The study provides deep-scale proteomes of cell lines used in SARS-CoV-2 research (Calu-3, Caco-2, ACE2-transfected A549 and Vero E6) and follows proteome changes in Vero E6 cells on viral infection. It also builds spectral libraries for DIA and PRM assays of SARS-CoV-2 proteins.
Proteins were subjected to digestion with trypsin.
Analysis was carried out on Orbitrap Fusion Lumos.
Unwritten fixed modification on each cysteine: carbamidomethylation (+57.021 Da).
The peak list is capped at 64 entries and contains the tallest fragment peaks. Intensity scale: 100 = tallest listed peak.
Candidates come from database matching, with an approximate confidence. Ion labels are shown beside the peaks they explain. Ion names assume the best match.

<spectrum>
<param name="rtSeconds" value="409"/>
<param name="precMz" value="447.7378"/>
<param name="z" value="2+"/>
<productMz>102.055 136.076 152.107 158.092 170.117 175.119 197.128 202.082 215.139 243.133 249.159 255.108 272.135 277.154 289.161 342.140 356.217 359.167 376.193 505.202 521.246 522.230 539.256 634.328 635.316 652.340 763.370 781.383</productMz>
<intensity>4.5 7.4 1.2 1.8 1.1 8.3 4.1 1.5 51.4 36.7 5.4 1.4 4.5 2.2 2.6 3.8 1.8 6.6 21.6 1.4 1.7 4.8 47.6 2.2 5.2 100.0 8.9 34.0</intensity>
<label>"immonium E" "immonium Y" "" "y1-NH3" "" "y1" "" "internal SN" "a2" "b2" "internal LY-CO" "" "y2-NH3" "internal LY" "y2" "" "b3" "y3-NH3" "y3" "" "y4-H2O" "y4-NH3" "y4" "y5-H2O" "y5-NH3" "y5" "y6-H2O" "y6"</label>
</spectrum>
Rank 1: LELYSNR
Conf.: very strong, 99%
Alternative assignments: none close
Modified residues: none
Share of listed intensity explained: 97%
Backbone bonds with an ion: 6 of 6
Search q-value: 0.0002
Precursor neutral mass: 893.461 Da
Order not shown by the fragments: none